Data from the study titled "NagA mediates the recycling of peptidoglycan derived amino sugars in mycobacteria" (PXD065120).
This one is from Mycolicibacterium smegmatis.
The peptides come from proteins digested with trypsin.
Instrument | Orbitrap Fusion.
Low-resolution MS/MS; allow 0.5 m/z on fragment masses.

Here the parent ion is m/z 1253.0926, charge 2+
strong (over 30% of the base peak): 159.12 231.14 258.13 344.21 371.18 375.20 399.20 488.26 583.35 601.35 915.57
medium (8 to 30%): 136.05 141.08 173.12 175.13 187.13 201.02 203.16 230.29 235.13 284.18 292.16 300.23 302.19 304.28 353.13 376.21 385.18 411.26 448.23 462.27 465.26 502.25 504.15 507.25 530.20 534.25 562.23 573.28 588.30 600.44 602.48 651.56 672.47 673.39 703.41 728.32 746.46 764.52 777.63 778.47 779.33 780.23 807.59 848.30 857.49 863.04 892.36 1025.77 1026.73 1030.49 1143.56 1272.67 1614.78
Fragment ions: 175.13 -> y1, 304.28 -> y2, 375.20 -> y3, 488.26 -> y4, 672.47 -> y6, 915.57 -> y8, 1030.49 -> y9, 1143.56 -> y10, 1272.67 -> y11, 807.59 -> y14 2+, 231.14 -> b2, 344.21 -> b3, 530.20 -> b4, 764.52 -> b6, 892.36 -> b7, 583.35 -> b5-H2O, 746.46 -> b6-H2O, 203.16 -> a2, 502.25 -> a4, 573.28 -> a5, 601.35 -> y5 or b5, 136.05 -> Imm-Y, 159.12 -> Imm-W, 673.39 -> y6 iso1
Candidate: TELWAYQPDEELDNEALIAER
Probability correct: 0.99
Alternatives: none close
Modified residues: none
Backbone bonds with an ion: 14 of 20
Species: Mycolicibacterium smegmatis